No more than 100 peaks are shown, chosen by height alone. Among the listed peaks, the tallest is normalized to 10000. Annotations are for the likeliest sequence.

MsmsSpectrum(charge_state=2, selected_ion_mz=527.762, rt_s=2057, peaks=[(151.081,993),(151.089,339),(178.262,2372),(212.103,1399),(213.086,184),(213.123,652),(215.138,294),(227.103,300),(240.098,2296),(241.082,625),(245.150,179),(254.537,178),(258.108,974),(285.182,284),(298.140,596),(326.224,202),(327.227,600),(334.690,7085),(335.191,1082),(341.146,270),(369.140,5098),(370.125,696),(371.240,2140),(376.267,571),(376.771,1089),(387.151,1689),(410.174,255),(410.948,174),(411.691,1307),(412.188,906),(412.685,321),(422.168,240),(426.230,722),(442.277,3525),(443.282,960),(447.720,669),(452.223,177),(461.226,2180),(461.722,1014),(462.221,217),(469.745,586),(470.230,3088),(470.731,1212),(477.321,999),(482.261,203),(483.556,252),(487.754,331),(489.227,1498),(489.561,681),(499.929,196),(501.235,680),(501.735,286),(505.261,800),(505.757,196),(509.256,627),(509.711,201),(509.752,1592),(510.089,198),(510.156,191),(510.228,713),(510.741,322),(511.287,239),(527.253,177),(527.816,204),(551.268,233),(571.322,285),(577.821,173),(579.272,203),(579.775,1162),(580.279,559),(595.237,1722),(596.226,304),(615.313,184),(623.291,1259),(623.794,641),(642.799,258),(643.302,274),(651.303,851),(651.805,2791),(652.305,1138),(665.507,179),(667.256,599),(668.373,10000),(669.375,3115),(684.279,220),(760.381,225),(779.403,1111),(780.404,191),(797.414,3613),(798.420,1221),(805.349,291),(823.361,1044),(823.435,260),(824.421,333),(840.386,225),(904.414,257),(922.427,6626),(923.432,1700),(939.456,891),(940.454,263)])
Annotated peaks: [(215.138, "y2 +VP"), (371.240, "y3 +R"), (442.277, "y4 +A"), (571.322, "y5 +E"), (668.373, "y6 +P"), (334.690, "y6++"), (797.414, "y7 +E"), (258.108, "b2 +QE"), (387.151, "b3 +E"), (684.279, "b6 +PEA"), (840.386, "b7 +R"), (939.456, "b8 +V"), (470.230, "b8++"), (779.403, "y7-H2O"), (240.098, "b2-H2O"), (241.082, "b2-NH3"), (369.140, "b3-H2O"), (370.125, "b3-NH3"), (595.237, "b5-H2O"), (596.226, "b5-NH3"), (667.256, "b6-NH3"), (823.361, "b7-NH3"), (411.691, "b7-H2O++"), (412.188, "b7-NH3++"), (922.427, "b8-NH3"), (461.226, "b8-H2O++"), (227.103, "int EP"), (298.140, "int PEA"), (335.191, "y6++ isotope"), (443.282, "y4 isotope"), (470.731, "b8++ isotope"), (669.375, "y6 isotope"), (780.404, "y7-H2O isotope"), (798.420, "y7 isotope"), (923.432, "b8-NH3 isotope"), (940.454, "b8 isotope")]
Peptide: QEEPEARVP - 99%
Bond coverage: 7 of 8 | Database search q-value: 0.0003 | Protein match: Vasodilator-stimulated phosphoprotein (VASP, P50552) | Residues: 292-300 | Protein's organism: Homo sapiens | Measured neutral mass: 1053.509 Da

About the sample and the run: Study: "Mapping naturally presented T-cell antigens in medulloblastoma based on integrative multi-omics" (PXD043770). Species: Homo sapiens. The sample: material: brain tumor tissue; clinical group: medulloblastoma; extract: HLA class I immunoprecipitation (W6/32). There was no protease digestion in this experiment. The peptide ions were fragmented by CID; the mass spectrometer was Orbitrap Fusion Lumos.